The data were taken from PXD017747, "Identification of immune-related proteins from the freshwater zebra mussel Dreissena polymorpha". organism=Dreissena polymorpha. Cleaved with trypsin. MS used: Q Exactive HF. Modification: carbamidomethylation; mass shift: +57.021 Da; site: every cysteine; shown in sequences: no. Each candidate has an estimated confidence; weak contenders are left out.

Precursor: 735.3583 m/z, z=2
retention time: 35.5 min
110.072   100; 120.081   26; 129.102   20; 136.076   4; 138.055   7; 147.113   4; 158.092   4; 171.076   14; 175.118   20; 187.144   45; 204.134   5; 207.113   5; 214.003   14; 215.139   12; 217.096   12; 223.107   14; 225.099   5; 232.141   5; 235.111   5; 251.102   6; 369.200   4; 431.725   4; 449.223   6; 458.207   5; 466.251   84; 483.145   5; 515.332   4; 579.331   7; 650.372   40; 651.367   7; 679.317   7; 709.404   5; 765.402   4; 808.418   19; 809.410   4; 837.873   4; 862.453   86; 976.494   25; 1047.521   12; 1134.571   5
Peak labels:
  175.118 y1
  232.141 y2
  369.200 y3
  466.251 y4
  579.331 y5
  650.372 y6
  765.402 y7
  862.453 y8
  431.725 y8++
  976.494 y9
  1047.521 y10
  1134.571 y11
  235.111 b2
  158.092 y1-NH3
  449.223 y4-NH3
  217.096 b2-H2O
  207.113 a2
  110.072 H immonium
  120.081 F immonium
Proposed peptide: FSTSANPDAIPHGR, 0.99
Modifications: none
Calculated monoisotopic mass: 1468.7059 Da
Precursor error: -2.6 ppm
Share of listed intensity explained: 68%
Bonds covered: 12 of 13
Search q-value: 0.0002
From protein: EGF-like domain-containing protein (DPMN_152553, A0A9D4J7F9)
Location: 63-76
Measured neutral mass: 1468.702 Da
Residues whose order the peaks leave open: F1-S2